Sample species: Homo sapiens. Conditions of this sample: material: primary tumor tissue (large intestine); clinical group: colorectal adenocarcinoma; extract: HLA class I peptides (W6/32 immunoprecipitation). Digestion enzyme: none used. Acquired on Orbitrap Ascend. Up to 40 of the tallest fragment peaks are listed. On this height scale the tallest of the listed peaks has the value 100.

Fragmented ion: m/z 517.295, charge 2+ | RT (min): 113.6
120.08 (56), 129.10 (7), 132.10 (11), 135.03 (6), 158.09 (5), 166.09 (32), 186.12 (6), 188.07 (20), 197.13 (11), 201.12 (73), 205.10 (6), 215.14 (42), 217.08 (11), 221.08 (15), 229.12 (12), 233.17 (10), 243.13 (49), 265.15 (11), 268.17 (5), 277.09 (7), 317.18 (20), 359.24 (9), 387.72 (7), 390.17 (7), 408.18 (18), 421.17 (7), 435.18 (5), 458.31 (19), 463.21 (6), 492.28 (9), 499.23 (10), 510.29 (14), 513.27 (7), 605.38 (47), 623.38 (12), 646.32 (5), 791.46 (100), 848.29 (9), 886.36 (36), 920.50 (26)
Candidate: IEWFVARL, 99%
PTMs: none
Molecular formula: C51H76N12O11
Calculated mass: 1032.5757 Da
Bonds covered: 6 of 7
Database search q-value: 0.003
Taxon: Homo sapiens
What each peak is: 120.08 (immonium F) | 132.10 (y1) | 215.14 (a2) | 243.13 (b2) | 359.24 (y3) | 387.72 (y6-NH3²⁺) | 458.31 (y4) | 605.38 (y5) | 791.46 (y6) | 920.50 (y7)